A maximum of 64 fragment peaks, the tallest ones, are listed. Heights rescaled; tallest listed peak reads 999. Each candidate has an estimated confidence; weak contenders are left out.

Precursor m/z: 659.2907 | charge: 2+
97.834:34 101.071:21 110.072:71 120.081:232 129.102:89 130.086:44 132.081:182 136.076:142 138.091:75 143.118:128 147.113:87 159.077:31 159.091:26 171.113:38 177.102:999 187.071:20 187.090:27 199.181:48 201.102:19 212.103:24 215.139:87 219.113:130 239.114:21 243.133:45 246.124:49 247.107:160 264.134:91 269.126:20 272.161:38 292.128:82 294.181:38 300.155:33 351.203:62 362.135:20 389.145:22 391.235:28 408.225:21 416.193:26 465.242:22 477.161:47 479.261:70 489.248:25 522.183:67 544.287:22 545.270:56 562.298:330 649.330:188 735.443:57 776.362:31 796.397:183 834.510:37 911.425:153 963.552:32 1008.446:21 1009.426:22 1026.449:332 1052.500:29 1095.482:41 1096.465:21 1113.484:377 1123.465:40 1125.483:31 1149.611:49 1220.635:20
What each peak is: 120.081 -> Imm-F, 129.102 -> y1-H2O, 130.086 -> y1-NH3, 147.113 -> y1, 177.102 -> a1, 212.103 -> int(PN), 264.134 -> a2, 269.126 -> int(PNG), 292.128 -> b2, 294.181 -> y2, 351.203 -> y3, 389.145 -> b3-H2O, 416.193 -> int(PNGF), 465.242 -> y4, 522.183 -> b4, 545.270 -> y5-NH3, 562.298 -> y5, 649.330 -> y6, 796.397 -> y7, 911.425 -> y8, 1008.446 -> y9-H2O, 1009.426 -> y9-NH3, 1026.449 -> y9, 1095.482 -> y10-H2O, 1096.465 -> y10-NH3, 1113.484 -> y10
Ranking: {"[Carbamidomethyl]-FSDDFSPNGFK": 0.70}

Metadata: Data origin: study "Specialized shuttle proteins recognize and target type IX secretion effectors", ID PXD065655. Sample from Flavobacterium johnsoniae. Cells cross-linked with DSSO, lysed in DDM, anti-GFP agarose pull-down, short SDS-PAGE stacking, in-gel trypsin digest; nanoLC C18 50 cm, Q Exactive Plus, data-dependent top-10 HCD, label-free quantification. Conditions of this sample: strain: CJ1827 (streptomycin-resistant derivative of ATCC 17061); material: cell lysate; medium: Casitone Yeast Extract (CYE); extract: anti-GFP co-immunoprecipitation after DSSO cross-linking. For digestion, trypsin was used. Instrument = Q Exactive Plus. Fragment peaks have been charge-reduced to 1+ wherever their charge could be determined.